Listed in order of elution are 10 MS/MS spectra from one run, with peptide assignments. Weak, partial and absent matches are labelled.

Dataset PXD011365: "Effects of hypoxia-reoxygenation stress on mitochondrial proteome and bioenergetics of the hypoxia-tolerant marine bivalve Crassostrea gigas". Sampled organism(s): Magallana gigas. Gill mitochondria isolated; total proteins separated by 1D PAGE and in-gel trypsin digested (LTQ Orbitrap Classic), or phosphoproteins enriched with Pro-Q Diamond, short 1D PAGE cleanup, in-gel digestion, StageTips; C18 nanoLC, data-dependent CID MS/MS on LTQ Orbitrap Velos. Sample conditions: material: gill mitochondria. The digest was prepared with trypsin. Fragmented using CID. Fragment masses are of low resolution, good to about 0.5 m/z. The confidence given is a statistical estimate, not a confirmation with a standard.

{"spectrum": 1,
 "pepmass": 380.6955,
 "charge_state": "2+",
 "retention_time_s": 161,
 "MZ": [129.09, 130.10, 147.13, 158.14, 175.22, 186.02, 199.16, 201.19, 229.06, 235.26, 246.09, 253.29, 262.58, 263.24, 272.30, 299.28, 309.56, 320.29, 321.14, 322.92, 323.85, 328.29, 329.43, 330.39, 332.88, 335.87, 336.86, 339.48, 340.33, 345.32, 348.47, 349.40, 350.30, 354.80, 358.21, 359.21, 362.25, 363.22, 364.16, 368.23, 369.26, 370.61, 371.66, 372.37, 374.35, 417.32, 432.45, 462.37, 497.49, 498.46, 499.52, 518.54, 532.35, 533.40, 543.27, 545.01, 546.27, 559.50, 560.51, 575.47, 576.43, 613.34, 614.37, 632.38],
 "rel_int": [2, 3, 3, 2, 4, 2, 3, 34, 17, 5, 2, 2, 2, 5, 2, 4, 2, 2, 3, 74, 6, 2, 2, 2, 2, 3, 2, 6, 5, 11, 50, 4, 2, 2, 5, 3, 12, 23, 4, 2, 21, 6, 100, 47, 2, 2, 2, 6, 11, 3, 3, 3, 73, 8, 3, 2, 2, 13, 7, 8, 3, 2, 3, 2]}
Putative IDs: not identified
Neutral mass: 759.376 Da

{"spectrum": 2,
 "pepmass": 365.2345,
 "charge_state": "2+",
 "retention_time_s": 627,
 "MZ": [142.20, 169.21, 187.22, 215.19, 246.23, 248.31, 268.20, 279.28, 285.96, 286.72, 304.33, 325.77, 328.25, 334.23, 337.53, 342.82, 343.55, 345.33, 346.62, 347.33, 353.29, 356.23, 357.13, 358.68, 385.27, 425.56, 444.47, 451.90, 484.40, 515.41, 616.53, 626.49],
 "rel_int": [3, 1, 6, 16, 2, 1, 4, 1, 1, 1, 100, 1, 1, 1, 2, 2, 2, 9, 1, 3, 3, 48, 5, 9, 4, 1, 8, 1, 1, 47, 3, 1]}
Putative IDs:
1) LTAVVAR	90%
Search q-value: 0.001
Species: Magallana gigas
Neutral mass: 728.454 Da
Peak labels:
356.23,precursor-H2O++
515.41,y(5)
215.19,b(2)
345.33,y(3)
444.47,y(4)
187.22,a(2)
385.27,b(4)
268.20,b(3)-H2O
616.53,y(6)
246.23,y(2)
484.40,b(5)

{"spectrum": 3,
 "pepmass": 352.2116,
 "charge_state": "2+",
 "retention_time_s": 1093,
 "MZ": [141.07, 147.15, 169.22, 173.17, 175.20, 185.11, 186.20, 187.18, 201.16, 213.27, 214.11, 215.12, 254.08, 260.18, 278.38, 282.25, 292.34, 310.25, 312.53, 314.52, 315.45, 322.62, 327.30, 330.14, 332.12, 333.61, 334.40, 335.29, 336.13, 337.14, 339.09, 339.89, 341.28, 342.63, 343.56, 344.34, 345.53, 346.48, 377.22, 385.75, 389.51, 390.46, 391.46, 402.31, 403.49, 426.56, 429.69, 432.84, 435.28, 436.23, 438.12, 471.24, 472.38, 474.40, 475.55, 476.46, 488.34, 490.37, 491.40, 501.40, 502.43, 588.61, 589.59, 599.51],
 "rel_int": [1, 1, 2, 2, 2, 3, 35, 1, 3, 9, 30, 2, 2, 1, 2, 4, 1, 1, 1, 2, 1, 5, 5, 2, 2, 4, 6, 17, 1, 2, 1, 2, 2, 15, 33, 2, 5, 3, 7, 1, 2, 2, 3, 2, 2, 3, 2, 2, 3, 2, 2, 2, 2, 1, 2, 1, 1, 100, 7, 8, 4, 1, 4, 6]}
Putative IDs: none found
Neutral mass: 702.409 Da

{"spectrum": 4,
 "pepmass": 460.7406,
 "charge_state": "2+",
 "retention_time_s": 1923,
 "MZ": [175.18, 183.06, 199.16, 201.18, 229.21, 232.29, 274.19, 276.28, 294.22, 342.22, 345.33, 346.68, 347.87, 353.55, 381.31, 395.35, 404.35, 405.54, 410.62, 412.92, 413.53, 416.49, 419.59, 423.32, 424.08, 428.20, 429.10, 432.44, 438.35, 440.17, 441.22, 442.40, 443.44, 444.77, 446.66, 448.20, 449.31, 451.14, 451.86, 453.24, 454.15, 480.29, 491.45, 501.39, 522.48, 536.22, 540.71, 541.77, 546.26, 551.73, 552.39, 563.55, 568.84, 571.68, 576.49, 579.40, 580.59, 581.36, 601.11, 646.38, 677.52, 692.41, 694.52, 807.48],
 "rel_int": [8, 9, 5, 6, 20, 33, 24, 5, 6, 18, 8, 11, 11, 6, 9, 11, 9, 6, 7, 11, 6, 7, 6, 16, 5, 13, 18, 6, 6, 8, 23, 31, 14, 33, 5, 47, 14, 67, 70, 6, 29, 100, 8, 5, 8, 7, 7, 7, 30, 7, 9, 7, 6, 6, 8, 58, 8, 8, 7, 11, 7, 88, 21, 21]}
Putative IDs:
1) IDLVGEM(ox)K	95%
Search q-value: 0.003
Neutral mass: 919.467 Da
Peak labels:
480.29,y(4)
692.41,y(6)
451.86,precursor-H2O++
579.40,y(5)
441.22,b(4)
807.48,y(7)
229.21,b(2)
342.22,b(3)
423.32,y(3) or b(4)-H2O
346.68,y(6)++
404.35,y(7)++
580.59,y(5) isotope
294.22,y(2)
201.18,a(2)
276.28,y(2)-H2O

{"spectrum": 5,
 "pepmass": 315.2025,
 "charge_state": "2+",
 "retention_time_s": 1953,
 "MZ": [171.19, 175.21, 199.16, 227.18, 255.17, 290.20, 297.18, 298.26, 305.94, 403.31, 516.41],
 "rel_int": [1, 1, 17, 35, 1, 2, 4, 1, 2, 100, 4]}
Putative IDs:
1) LIAGGAK	75%
Neutral mass: 628.390 Da
Peak labels:
403.31,y(5)
227.18,b(2)
199.16,a(2)
516.41,y(6)

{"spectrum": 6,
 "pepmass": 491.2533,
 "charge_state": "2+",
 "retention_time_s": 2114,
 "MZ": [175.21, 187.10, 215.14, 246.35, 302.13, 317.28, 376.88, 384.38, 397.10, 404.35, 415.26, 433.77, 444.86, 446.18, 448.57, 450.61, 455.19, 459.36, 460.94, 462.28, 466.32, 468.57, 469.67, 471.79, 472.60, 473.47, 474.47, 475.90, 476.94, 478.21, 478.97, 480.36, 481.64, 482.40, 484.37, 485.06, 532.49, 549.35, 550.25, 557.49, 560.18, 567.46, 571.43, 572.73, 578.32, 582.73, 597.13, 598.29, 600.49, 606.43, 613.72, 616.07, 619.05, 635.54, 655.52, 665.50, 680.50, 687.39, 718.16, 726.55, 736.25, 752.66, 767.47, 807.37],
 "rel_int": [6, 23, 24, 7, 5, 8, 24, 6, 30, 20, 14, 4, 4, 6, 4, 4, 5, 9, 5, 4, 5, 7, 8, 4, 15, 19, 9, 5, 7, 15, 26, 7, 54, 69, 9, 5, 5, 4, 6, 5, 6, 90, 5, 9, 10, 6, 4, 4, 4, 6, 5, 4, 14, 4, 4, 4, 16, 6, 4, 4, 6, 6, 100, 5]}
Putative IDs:
1) SIDVYGTAR	60%
Neutral mass: 980.492 Da
Peak labels:
567.46,y(5)
482.40,precursor-H2O++
404.35,y(4)
415.26,b(4)
578.32,b(5)
246.35,y(2)
175.21,y(1)
807.37,b(8)
549.35,y(5)-H2O
635.54,b(6)

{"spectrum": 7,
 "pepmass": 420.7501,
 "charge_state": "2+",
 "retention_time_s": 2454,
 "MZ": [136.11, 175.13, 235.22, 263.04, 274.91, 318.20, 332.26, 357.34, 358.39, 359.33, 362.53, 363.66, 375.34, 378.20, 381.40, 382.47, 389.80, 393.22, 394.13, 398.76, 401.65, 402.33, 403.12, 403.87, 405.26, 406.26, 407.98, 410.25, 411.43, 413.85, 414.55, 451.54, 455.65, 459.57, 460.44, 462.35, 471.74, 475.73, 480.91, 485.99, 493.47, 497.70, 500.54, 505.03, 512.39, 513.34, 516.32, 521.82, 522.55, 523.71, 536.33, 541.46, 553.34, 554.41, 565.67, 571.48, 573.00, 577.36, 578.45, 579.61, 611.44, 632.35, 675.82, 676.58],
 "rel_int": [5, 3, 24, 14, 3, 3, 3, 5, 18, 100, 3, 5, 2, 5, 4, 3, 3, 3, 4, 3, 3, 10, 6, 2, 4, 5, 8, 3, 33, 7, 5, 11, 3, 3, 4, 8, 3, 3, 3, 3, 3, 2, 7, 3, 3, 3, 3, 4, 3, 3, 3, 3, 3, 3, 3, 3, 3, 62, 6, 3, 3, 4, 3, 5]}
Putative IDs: no peptide assigned
Neutral mass: 839.486 Da

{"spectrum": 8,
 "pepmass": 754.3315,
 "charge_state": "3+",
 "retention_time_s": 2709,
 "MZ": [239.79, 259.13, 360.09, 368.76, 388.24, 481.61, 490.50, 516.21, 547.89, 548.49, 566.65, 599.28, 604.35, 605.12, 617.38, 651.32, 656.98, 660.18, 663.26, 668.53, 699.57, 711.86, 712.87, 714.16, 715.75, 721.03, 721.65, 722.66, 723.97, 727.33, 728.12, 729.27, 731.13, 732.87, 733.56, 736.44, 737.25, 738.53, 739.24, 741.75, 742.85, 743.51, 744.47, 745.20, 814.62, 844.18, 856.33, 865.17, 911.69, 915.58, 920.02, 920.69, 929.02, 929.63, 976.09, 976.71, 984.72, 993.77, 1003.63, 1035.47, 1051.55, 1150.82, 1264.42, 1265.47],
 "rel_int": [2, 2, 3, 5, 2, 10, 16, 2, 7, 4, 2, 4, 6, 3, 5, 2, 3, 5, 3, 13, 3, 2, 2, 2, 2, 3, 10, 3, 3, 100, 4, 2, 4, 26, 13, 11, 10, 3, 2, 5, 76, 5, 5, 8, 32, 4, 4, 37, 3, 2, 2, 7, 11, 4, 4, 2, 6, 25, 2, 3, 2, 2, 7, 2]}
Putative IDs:
1) QM(ox)EQTYEQLDQDEERFR	99%
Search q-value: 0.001
Neutral mass: 2259.973 Da
Peak labels:
865.17,y(13)++
814.62,y(12)++
732.87,y(11)++
993.77,y(15)++
490.50,y(7)++
668.53,y(10)++
929.02,y(14)++
736.44,y(5)
547.89,y(8)++
604.35,y(9)++
516.21,b(4)-NH3
259.13,b(2)-NH3

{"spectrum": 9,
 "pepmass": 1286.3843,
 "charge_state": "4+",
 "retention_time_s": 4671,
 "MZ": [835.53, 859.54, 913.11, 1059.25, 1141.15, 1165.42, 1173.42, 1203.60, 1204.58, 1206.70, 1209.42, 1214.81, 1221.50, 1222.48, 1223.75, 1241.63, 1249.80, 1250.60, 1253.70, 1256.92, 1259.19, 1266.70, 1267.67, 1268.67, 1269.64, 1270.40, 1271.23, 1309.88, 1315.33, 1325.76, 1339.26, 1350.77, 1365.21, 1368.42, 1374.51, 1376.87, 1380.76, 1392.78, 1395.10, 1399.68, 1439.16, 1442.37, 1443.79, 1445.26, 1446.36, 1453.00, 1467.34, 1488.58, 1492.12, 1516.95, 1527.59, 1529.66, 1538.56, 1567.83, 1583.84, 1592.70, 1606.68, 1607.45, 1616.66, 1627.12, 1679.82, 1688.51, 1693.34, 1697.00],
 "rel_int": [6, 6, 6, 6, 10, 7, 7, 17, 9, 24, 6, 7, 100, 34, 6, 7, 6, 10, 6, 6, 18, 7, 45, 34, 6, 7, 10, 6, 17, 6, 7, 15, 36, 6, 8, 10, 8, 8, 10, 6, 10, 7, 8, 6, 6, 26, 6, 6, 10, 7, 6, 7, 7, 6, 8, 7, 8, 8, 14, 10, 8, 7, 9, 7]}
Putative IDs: unassigned
Neutral mass: 5141.508 Da

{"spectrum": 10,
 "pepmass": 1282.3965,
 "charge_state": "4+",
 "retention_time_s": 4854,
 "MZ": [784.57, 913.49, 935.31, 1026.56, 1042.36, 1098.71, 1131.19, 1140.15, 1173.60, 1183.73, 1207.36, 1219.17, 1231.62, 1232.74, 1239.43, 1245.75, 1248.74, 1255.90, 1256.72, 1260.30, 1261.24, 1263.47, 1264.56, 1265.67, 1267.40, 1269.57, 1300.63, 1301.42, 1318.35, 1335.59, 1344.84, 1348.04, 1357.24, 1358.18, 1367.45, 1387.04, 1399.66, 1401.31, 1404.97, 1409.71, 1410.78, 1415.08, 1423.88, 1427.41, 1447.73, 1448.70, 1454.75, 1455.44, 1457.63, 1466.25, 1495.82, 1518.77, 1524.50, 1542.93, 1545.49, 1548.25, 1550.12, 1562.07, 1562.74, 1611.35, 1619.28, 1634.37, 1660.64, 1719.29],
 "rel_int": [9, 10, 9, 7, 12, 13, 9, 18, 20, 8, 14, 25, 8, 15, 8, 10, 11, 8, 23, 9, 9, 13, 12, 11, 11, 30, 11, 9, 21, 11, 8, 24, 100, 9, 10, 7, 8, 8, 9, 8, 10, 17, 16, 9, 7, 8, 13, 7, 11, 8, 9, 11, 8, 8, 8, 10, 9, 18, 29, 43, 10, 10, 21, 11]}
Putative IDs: no confident match
Neutral mass: 5125.557 Da